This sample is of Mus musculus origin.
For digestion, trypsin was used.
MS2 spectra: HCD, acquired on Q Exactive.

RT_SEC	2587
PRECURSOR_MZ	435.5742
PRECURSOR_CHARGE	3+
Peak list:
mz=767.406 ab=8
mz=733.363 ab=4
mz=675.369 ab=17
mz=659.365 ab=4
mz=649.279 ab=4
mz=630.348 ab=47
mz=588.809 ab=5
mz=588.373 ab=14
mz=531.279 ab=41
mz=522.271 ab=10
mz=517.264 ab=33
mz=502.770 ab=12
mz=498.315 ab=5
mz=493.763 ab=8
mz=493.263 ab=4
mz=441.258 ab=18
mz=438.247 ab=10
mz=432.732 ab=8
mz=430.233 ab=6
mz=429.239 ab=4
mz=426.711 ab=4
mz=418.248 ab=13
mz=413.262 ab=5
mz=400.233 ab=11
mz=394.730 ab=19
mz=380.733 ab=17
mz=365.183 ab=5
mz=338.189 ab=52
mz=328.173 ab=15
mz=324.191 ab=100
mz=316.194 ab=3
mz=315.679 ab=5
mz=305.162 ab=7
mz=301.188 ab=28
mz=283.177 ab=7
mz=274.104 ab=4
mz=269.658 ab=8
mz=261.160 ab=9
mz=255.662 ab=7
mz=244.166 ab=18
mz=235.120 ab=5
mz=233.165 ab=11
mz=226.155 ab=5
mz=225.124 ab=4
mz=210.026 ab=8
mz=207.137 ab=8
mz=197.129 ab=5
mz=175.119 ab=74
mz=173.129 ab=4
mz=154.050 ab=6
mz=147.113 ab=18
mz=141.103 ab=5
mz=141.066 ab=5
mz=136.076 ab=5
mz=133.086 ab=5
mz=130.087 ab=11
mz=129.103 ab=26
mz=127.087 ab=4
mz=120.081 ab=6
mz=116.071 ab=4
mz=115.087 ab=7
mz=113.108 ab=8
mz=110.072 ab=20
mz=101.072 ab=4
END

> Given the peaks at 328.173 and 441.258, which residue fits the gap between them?
They sit 113.085 apart, and that matches leucine or isoleucine (L/I) (residue mass 113.084).

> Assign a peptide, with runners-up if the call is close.
GNRIPHLSEGPK (confidence 99%)

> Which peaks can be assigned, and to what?
- 110.072: Imm-H
- 129.103: y1-18
- 130.087: y1-17
- 147.113: y1
- 226.155: y2-18
- 235.120: int PH
- 244.166: y2
- 269.658: b5(2+)
- 274.104: int SEG
- 283.177: y3-18
- 301.188: y3
- 315.679: y6(2+)
- 328.173: b3
- 338.189: b6(2+)
- 394.730: b7(2+)
- 413.262: a4
- 429.239: b8-18(2+)
- 430.233: y4
- 432.732: y8(2+)
- 438.247: b8(2+)
- 441.258: b4
- 493.763: b9-18(2+)
- 502.770: b9(2+)
- 517.264: y5
- 522.271: b10-18(2+)
- 531.279: b10(2+)
- 630.348: y6
- 675.369: b6
- 767.406: y7

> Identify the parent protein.
Acyl-CoA-binding domain-containing protein 5 (Acbd5, Q5XG73), residues 388 to 399.